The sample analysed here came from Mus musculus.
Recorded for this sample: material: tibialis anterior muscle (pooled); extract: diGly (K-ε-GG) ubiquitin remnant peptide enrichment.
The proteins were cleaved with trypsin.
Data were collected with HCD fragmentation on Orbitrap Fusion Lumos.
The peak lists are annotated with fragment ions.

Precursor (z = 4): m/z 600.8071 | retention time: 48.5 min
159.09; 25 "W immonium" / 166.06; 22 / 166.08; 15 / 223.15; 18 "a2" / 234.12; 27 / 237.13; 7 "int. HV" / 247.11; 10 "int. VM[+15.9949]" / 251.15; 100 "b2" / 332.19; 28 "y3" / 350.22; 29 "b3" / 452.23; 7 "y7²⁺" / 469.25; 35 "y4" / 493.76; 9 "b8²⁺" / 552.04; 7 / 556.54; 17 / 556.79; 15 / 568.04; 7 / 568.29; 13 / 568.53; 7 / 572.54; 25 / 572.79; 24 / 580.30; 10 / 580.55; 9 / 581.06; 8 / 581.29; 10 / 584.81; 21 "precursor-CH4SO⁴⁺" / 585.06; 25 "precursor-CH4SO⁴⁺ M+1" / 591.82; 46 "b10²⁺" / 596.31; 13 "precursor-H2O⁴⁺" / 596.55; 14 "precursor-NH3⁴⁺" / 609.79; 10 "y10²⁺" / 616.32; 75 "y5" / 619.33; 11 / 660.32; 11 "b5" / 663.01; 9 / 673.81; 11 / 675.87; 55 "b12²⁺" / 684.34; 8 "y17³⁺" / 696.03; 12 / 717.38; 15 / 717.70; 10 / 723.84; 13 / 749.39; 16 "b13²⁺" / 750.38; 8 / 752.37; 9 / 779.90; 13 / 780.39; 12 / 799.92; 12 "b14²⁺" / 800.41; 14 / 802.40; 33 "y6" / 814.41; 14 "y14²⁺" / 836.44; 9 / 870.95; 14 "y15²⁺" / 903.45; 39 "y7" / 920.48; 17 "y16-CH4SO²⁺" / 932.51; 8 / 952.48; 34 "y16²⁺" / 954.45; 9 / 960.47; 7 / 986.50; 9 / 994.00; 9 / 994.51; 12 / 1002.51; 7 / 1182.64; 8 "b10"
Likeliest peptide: LHVM[+15.9949]YIGRPVPAM[+15.9949]TWFHGQK
How sure: near certain, 99%
Next best: none
Chemical formula: C111H166N30O26S2
Error: -1.6 ppm
Source protein: Titin (Ttn, A2ASS6)
Residues: 32437-32456
Observed mass: 2399.199 Da
Order taken from the database: L1-H2, G7-R8, P9-V10, P11-A12, G18-K20